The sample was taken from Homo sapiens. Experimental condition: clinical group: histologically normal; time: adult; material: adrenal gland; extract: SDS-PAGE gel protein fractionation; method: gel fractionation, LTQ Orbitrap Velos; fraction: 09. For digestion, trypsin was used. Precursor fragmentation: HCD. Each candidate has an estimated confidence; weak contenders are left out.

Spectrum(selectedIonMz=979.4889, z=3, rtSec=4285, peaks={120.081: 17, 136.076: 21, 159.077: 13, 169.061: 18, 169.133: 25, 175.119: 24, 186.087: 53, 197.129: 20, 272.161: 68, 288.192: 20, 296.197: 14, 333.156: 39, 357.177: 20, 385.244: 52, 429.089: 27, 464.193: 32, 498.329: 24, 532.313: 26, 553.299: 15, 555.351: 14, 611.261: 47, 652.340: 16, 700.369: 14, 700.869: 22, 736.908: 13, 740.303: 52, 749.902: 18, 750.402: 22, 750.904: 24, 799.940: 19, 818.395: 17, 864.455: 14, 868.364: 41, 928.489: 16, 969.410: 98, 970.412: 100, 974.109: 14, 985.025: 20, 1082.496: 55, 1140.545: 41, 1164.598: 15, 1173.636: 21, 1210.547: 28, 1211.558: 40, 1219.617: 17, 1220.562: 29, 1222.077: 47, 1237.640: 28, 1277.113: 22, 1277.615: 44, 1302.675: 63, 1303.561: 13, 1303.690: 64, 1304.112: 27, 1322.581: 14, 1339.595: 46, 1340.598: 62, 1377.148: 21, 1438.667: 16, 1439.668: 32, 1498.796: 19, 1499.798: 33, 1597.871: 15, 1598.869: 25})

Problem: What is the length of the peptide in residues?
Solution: It has 25 residues.

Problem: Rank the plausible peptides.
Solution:
- SALLLGIRDSM[+15.9949]EPVVEQLTQEFC[+57.0215]ER (0.99)

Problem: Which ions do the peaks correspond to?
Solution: y1 +R = 175.12 | y3 +C[+57.0215]E = 464.19 | y4 +F = 611.26 | y5 +E = 740.30 | y6 +Q = 868.36 | y7 +T = 969.41 | y8 +L = 1082.50 | y9 +Q = 1210.55 | y10 +E = 1339.60 | y11 +V = 1438.67 | b2 +SA = 159.08 | b3 +L = 272.16 | b4 +L = 385.24 | b5 +L = 498.33 | b6 +G = 555.35 | b11 = 1173.64 | b12 +E = 1302.68 | b13(2+) +P = 700.37 | b14 +V = 1498.80 | b14(2+) = 749.90 | b15 +V = 1597.87 | y10-17 = 1322.58 | y20-17(2+) = 1211.56 | int PV-28 = 169.13 | int PV = 197.13 | int PVV = 296.20 | int VEQ = 357.18 | int PVVEQ = 553.30 | imm(F) = 120.08 | b13(2+) iso1 = 700.87 | b14(2+) iso1 = 750.40 | b14(2+) iso2 = 750.90 | y7 iso1 = 970.41 | b12 iso1 = 1303.69 | y10 iso1 = 1340.60 | b14 iso1 = 1499.80 | b15 iso1 = 1598.87

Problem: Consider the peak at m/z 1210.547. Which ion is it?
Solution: What appears at m/z 1210.547 is y9, namely the last 9 residues (QLTQEFCER), charge 1+.

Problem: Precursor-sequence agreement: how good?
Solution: +1.0 ppm, based on a calculated m/z of 979.4879.